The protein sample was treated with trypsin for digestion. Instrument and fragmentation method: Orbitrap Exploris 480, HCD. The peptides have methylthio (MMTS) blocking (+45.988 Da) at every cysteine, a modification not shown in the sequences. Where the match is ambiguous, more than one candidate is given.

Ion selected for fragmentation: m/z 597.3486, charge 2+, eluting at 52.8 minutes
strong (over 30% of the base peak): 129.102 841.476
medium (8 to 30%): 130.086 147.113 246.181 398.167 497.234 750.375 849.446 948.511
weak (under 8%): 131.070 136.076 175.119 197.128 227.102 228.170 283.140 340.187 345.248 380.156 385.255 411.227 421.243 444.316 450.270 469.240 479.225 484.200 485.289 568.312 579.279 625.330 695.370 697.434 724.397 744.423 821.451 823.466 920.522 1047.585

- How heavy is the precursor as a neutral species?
  The calculation (m/z − 1.00728) × 2 returns 1192.683 Da.

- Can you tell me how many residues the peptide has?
  11 amino acid residues.

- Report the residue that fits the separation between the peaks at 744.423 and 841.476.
  The peaks are 97.053 apart, matching proline (P) with residue mass 97.053.

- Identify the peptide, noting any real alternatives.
  [Gln->pyro-Glu]-QIKPGQDVVVK (0.99)

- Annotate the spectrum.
  m/z 129.102: y1-H2O+
m/z 130.086: y1-NH3+
m/z 147.113: y1+
m/z 197.128: a2+
m/z 228.170: y2-H2O+
m/z 246.181: y2+
m/z 283.140: internal-PGQ
m/z 345.248: y3+
m/z 398.167: internal-PGQD
m/z 421.243: y8++
m/z 444.316: y4+
m/z 450.270: b4+
m/z 485.289: y9++
m/z 497.234: internal-PGQDV
m/z 744.423: y7+
m/z 750.375: b7+
m/z 821.451: a8+
m/z 823.466: y8-H2O+
m/z 841.476: y8+
m/z 849.446: b8+
m/z 920.522: a9+
m/z 948.511: b9+
m/z 1047.585: b10+